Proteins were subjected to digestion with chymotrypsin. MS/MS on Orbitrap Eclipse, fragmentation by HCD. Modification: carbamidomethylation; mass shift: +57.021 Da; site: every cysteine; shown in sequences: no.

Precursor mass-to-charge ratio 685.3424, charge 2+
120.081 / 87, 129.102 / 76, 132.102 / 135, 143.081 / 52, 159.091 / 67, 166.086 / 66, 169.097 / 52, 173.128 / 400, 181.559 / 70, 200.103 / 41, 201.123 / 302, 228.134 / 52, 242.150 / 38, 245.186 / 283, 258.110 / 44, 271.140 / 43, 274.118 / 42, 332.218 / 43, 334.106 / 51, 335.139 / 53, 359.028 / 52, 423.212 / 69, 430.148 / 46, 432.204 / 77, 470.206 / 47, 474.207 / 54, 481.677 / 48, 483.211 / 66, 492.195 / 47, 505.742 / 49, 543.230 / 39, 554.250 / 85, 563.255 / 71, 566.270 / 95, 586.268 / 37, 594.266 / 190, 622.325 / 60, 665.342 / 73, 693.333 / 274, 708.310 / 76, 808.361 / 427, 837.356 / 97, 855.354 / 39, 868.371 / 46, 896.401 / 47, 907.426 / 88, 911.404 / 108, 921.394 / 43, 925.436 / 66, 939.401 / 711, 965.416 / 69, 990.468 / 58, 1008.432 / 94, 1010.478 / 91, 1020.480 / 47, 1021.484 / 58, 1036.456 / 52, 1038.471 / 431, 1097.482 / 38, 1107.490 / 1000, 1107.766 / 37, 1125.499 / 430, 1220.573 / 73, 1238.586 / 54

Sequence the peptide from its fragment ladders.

The precursor m/z of 685.3424 at charge 2+ translates to a neutral mass of 1368.670 Da.

The y ions, taken from the C-terminus, build up from water plus a proton (19.018):
y1 132.102: +113.084 = L/I
y2 245.186: +113.084 = L/I
y3 332.218: +87.032 = S
The last y ion falls 1037.46 short of MH+, which corresponds to unidentified residues

The b-ion series, read from the N-terminus, with a start of 1.007 (one proton):
b2 143.081: +142.074 = possibly A + A
b3 271.140: +128.059 = Q
b? 594.266: +323.126 = a gap consistent with H + W
b? 693.333: +99.067 = V
b? 808.361: +115.028 = D
b? 939.401: +131.040 = M
b? 1038.471: +99.070 = V
b? 1125.499: +87.028 = S
b? 1238.586: +113.087 = L/I
From the final b ion to the full peptide (MH+, water subtracted): 113.08 = L/I

That gives <142.074>Q<323.126>VDMVSLL; these steps do not settle the rest. Read L as L or I.

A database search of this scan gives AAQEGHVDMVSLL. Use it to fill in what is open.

AA weighs 142.074, for the gap of 142.074.
EGH weighs 323.123, for the gap of 323.126.
Calculated mass 1368.671 Da; observed 1368.670 Da.

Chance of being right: 0.99
Ion assignments:
| m/z | ion |
|---|---|
| 132.102 | y1 |
| 143.081 | b2 |
| 173.128 | internal SL-28 |
| 200.103 | internal AQ |
| 201.123 | internal SL |
| 245.186 | y2 |
| 258.110 | internal QE |
| 271.140 | b3 |
| 332.218 | y3 |
| 470.206 | b9^2 |
| 554.250 | b11-18^2 |
| 563.255 | b11^2 |
| 566.270 | a6 |
| 594.266 | b6 |
| 665.342 | a7 |
| 693.333 | b7 |
| 808.361 | b8 |
| 911.404 | a9 |
| 921.394 | b9-18 |
| 939.401 | b9 |
| 1010.478 | a10 |
| 1038.471 | b10 |
| 1107.490 | b11-18 |
| 1125.499 | b11 |
| 1220.573 | b12-18 |
| 1238.586 | b12 |